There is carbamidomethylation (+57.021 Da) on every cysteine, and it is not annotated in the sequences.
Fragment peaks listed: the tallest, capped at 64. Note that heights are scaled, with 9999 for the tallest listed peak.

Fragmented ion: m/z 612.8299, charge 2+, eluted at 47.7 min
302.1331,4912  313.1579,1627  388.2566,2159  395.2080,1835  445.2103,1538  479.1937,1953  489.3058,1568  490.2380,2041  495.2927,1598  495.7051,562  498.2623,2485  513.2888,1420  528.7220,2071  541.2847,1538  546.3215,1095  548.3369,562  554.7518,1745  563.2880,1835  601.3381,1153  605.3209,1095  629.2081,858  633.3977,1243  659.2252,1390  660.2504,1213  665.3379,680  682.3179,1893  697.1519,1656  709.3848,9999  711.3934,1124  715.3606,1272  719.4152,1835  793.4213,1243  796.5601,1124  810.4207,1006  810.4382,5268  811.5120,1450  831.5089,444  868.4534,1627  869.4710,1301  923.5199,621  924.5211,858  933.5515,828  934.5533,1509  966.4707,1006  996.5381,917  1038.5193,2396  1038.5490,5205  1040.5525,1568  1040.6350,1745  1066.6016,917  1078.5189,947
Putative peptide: SVDLTYGTQLK
How sure: 99%
Modifications: none | Molecular formula: C54H89N13O19 | Calculated monoisotopic mass: 1223.6398 Da | Error: +4.5 ppm | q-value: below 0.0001 | Neutral mass: 1223.645 Da
Fragment annotation: 388.2566: y3, 489.3058: y4, 546.3215: y5, 709.3848: y6, 810.4382: y7, 923.5199: y8, 1038.5490: y9, 302.1331: b3, 793.4213: y7-NH3, 498.2623: b5-H2O

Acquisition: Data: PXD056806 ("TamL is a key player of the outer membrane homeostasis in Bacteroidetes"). Sample origin: Flavobacterium johnsoniae. Recorded for this sample: medium: CYE medium. Enzymatic digestion was performed using trypsin. Source instrument: timsTOF Pro.